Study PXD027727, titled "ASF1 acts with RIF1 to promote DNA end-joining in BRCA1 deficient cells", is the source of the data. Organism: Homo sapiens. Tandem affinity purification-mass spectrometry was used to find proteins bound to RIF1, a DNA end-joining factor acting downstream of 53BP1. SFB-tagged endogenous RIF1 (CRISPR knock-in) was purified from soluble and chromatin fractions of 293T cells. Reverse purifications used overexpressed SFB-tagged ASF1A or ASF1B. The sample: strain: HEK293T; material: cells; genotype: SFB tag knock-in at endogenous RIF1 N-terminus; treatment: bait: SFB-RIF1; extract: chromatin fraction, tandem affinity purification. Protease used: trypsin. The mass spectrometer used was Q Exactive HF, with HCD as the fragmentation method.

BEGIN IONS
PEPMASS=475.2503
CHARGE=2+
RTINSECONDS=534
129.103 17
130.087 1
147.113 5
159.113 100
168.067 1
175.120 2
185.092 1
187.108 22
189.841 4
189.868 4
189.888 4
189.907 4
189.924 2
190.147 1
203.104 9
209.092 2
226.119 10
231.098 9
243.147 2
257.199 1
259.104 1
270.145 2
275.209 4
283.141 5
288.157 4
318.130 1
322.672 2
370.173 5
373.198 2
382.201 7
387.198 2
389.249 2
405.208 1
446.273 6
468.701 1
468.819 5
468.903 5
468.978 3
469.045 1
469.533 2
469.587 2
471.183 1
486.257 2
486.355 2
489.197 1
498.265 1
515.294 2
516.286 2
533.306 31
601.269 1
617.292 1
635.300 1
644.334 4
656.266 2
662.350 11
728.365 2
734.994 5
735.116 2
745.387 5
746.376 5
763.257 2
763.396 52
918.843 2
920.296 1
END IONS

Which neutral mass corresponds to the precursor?
Computed: 948.486 Da. Method: (m/z − 1.00728) × 2.

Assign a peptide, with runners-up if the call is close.
SVTESGNKK
Confidence: very high

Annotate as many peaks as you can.
mz,ion
159.113,a2
763.396,y7
533.306,y5
187.108,b2
129.103,y1-H2O
662.350,y6
231.098,int TE
203.104,int TE-CO
382.201,y7++
446.273,y4
746.376,y7-NH3
745.387,y7-H2O
147.113,y1
288.157,b3
275.209,y2
644.334,y6-H2O
387.198,int SGNK
516.286,y5-NH3
243.147,int NK
322.672,y6-H2O++
270.145,b3-H2O
373.198,y7-H2O++
515.294,y5-H2O
389.249,y3
130.087,y1-NH3
318.130,int TES
259.104,int SGN
257.199,y2-H2O

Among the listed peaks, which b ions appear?
b2 and b3.

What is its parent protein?
Telomere-associated protein RIF1 (RIF1, Q5UIP0), residues 511 to 519.

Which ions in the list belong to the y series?
y1, y2, y3, y4, y5, y6 and y7.